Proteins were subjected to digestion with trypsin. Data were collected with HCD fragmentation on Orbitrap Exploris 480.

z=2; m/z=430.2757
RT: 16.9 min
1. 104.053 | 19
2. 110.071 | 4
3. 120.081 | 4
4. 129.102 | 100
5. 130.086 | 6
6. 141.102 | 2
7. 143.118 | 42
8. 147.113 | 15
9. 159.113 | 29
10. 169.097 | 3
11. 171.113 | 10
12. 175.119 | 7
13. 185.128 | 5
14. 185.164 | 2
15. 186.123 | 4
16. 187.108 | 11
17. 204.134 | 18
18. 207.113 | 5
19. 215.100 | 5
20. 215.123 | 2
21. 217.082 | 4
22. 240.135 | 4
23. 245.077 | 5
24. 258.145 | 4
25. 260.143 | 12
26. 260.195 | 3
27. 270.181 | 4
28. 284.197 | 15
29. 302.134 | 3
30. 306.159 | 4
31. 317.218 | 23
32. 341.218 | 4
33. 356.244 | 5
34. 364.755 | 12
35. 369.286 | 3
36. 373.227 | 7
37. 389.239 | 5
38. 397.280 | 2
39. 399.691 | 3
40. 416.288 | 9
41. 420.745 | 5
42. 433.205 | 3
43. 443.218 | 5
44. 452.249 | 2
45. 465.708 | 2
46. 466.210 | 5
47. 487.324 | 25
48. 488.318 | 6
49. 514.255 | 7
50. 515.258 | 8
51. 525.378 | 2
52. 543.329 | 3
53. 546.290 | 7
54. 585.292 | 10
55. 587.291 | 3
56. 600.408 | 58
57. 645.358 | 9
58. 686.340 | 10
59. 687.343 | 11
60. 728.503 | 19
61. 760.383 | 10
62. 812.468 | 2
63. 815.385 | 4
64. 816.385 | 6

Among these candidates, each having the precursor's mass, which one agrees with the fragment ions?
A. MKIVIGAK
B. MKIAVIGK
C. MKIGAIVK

(B)

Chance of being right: 0.99
Fragment matches: 129.102 = y1-18, 600.408 = y6, 487.324 = y5, 317.218 = y3, 104.053 = imm M, 728.503 = y7, 204.134 = y2, 284.197 = IAV internal, 147.113 = y1, 364.755 = y7^2, 260.143 = b2, 187.108 = y2-17, 416.288 = y4, 373.227 = b3, 130.086 = y1-17, 356.244 = y7-17^2, 270.181 = VIG internal, 186.123 = y2-18, 341.218 = AVIG internal, 543.329 = b5, 397.280 = IAVI internal
Probably co-isolated: GLSVDETAAHMR (3+), giving 171.113 = b2, 175.119 = y1, 258.145 = b3, 306.159 = y2, 443.218 = y3, 514.255 = y4, 585.292 = y5, 686.340 = y6, 815.385 = y7